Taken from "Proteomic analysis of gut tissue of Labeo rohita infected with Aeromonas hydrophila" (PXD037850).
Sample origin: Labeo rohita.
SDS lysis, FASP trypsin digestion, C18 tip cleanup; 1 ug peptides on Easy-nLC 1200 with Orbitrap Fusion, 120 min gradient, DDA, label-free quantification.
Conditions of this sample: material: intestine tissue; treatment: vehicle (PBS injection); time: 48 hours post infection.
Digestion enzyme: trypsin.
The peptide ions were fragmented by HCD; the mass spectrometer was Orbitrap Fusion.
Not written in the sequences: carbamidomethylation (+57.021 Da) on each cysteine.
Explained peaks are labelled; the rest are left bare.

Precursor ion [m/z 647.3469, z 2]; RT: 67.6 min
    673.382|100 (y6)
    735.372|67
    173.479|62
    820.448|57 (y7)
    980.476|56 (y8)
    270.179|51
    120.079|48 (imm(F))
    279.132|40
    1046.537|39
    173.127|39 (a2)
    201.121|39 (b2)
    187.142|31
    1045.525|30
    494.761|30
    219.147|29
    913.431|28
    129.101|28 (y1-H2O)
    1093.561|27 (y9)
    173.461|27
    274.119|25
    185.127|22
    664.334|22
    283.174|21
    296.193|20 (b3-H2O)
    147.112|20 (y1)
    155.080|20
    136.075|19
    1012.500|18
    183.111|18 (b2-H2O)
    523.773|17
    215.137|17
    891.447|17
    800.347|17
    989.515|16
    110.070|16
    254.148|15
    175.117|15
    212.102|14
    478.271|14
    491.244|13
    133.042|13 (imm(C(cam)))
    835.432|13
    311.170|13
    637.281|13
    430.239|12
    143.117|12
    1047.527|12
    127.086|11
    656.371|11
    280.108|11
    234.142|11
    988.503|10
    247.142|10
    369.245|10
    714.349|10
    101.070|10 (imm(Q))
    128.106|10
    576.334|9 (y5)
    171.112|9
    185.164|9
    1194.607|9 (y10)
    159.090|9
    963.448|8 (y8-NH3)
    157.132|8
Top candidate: VTLCFPSTLQK, 99%
Mods: only the fixed ones
Share of listed intensity explained: 34%
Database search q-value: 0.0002
Observed mass: 1292.679 Da
Order not fixed by the main ion series: S7-Q10